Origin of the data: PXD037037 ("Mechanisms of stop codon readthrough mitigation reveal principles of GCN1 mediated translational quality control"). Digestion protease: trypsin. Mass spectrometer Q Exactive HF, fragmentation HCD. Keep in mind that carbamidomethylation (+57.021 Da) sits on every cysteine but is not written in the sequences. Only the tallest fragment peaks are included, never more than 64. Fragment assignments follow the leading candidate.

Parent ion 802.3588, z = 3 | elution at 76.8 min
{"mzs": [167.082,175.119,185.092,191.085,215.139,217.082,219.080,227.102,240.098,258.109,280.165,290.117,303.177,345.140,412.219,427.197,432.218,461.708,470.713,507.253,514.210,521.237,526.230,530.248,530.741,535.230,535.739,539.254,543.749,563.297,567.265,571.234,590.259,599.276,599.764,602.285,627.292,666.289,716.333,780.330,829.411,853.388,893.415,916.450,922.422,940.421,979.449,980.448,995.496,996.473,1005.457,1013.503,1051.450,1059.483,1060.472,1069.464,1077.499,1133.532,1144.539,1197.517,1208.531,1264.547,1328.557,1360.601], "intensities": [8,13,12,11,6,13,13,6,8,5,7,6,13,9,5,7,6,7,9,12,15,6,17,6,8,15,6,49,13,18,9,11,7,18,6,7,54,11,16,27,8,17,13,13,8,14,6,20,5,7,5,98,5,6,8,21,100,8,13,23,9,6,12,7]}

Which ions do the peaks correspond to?
175.119: y1 +R, 303.177: y2 +Q, 432.218: y3 +E, 666.289: y5 +SM(ox), 780.330: y6 +N, 893.415: y7 +L, 980.448: y8 +S, 1077.499: y9 +P, 539.254: y9^2, 1208.531: y10 +M, 219.080: b2 +M(ox)A, 290.117: b3 +A, 514.210: b5 +SH, 627.292: b6 +L, 853.388: b8 +PE, 427.197: b8^2, 940.421: b9 +S, 470.713: b9^2, 1069.464: b10 +E, 535.230: b10^2, 1197.517: b11 +Q, 1328.557: b12 +M, 602.285: y5-CH4SO, 716.333: y6-CH4SO, 829.411: y7-CH4SO, 916.450: y8-CH4SO, 1013.503: y9-CH4SO, 1059.483: y9-H2O, 1060.472: y9-NH3, 507.253: y9-CH4SO^2, 530.248: y9-H2O^2, 530.741: y9-NH3^2, 1144.539: y10-CH4SO, 563.297: b6-CH4SO, 461.708: b9-H2O^2, 1051.450: b10-H2O, 526.230: b10-H2O^2, 590.259: b11-H2O^2, 191.085: a2, 167.082: internal PS-H2O, 185.092: internal PS, 217.082: internal ES, 227.102: internal PE, 240.098: internal EQ-H2O, 258.109: internal EQ, 345.140: internal SEQ, 412.219: internal PSLN, 571.234: internal PESEQ

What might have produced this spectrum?
#1 M(ox)AASHLPESEQMPSLNSM(ox)EQR (confident)

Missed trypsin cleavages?
Missed sites: 0.